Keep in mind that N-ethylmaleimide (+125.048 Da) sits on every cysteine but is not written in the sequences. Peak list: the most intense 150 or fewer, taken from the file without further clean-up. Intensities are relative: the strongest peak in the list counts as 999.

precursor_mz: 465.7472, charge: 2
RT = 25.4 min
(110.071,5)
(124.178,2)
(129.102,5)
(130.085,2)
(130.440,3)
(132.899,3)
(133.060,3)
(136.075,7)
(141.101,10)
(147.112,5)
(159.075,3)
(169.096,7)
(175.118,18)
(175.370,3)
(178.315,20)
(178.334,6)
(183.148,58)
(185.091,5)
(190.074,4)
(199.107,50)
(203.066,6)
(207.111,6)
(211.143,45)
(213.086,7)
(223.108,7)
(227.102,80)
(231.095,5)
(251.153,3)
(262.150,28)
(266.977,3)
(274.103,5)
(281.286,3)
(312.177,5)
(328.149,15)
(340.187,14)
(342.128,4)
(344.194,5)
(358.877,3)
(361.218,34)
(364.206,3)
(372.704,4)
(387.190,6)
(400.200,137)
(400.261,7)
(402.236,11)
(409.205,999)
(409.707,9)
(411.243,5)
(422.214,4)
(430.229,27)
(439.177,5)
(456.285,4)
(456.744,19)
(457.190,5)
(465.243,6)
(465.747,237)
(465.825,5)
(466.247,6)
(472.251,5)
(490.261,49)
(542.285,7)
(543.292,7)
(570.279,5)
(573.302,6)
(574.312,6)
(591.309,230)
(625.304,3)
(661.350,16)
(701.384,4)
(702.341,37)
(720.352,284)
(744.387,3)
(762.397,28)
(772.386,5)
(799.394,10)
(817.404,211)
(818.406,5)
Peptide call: LPETEVSR (confidence 0.99)
Modifications: none
Chemical formula: C39H67N11O15
Theoretical neutral mass: 929.4818 Da
Error: -2.1 ppm
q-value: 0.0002
Measured neutral mass: 929.480 Da
Residues whose order the peaks leave open: none
Interpreted peaks:
| m/z | ion |
|---|---|
| 175.12 | y1 |
| 262.15 | y2 |
| 361.22 | y3 |
| 490.26 | y4 |
| 591.31 | y5 |
| 720.35 | y6 |
| 817.40 | y7 |
| 409.21 | y7^2 |
| 211.14 | b2 |
| 340.19 | b3 |
| 570.28 | b5 |
| 344.19 | y3-NH3 |
| 472.25 | y4-H2O |
| 573.30 | y5-H2O |
| 702.34 | y6-H2O |
| 799.39 | y7-H2O |
| 400.20 | y7-H2O^2 |
| 183.15 | a2 |
| 542.29 | a5 |
| 456.74 | precursor-H2O^2 |
| 465.75 | precursor^2 |
| 199.11 | PE-CO internal |
| 213.09 | ET-H2O internal |
| 227.10 | PE internal |
| 231.10 | ET internal |
| 328.15 | PET internal |
| 457.19 | PETE internal |
| 409.71 | y7^2+i |
| 466.25 | precursor^2+i |
| 818.41 | y7+i |

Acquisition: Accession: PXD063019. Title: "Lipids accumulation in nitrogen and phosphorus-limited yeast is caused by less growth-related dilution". The study covers Yarrowia lipolytica and Rhodotorula toruloides. Sample details: strain: IFO0880; material: cells; method: label-free data-dependent acquisition, Orbitrap Fusion Lumos. Digest: trypsin. Peptides were fragmented with HCD.